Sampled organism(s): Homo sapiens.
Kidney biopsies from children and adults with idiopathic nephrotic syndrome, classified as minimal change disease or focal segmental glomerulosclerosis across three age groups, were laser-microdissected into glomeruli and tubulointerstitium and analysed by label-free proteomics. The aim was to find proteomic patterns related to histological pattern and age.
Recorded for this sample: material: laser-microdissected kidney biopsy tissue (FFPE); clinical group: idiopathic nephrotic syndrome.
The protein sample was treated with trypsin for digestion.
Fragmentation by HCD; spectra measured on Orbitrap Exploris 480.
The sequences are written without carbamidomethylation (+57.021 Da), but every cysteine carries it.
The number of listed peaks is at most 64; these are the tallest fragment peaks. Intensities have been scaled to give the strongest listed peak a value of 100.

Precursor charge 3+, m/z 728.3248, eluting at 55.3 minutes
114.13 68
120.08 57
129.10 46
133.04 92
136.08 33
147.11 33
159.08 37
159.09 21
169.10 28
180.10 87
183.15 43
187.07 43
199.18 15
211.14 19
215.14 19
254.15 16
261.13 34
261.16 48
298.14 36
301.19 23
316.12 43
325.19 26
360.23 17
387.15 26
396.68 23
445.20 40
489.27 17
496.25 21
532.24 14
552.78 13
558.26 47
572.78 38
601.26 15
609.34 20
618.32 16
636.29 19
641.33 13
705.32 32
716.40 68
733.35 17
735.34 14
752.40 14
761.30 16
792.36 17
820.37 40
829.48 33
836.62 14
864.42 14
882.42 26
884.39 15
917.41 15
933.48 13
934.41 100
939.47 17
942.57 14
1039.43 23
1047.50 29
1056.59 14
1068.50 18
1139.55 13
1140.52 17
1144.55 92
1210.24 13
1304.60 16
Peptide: IM[Oxidation]PAEFSSCPLNSDEEVNK (good, 95%); or IMP[Oxidation]AEFSSCPLNSDEEVNK (speculative, 5%)
The site of the modification is ambiguous.
Error: -1.5 ppm | Intensity explained: 47% | Bond coverage: 15 of 18 | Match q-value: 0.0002 | From protein: Ester hydrolase C11orf54 (C11orf54, Q9H0W9) | Location: 218-236 | Species: Homo sapiens | Precursor neutral mass: 2181.953 Da | Order not shown by the fragments: I1-M2, P3-E5
Fragment annotation (top candidate): imm. F 120.08; y1-H2O 129.10; imm. C(cam) 133.04; y1 147.11; b2 261.13; y2 261.16; PAE internal 298.14; PLN internal 325.19; y3 360.23; y4 489.27; PAEFS internal 532.24; b5 558.26; y10^2 572.78; y5 618.32; b6-CH4SO 641.33; b6 705.32; y6 733.35; b7 792.36; y7 820.37; y8 934.41; b9 1039.43; y9 1047.50; y10 1144.55; y11 1304.60